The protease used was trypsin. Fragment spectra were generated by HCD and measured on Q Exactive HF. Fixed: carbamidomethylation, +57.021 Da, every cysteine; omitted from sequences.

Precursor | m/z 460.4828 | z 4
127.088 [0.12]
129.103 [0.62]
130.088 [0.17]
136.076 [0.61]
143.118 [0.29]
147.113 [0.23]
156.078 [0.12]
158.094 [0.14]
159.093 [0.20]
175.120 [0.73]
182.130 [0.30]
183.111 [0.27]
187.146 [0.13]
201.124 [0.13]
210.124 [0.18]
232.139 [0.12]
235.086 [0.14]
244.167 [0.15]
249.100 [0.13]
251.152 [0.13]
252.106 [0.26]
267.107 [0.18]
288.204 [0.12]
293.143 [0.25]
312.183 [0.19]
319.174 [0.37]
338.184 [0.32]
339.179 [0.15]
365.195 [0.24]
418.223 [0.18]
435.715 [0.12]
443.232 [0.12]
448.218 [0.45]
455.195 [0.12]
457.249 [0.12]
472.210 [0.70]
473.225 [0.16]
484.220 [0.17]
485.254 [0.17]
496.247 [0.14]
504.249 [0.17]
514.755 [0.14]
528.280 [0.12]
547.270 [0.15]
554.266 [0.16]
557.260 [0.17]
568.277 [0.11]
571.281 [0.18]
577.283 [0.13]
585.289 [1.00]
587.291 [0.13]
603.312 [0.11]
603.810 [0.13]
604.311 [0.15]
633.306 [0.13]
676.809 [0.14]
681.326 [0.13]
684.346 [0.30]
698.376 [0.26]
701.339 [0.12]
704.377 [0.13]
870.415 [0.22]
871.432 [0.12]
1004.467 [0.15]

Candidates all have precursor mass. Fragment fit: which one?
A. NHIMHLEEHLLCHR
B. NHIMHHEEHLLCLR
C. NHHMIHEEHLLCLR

It is A, NHIMHLEEHLLCHR.

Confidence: 0.99
Peak annotations:
* 585.289 = y4
* 175.120 = y1
* 472.210 = y3
* 684.346 = b11²⁺
* 698.376 = y5
* 252.106 = b2
* 365.195 = b3
* 312.183 = y2
* 418.223 = y6²⁺
* 1004.467 = b8
* 604.311 = y9²⁺ isotope
* 547.270 = y8²⁺
* 235.086 = b2-NH3
* 158.094 = y1-NH3
* 603.810 = y9²⁺
* 568.277 = y4-NH3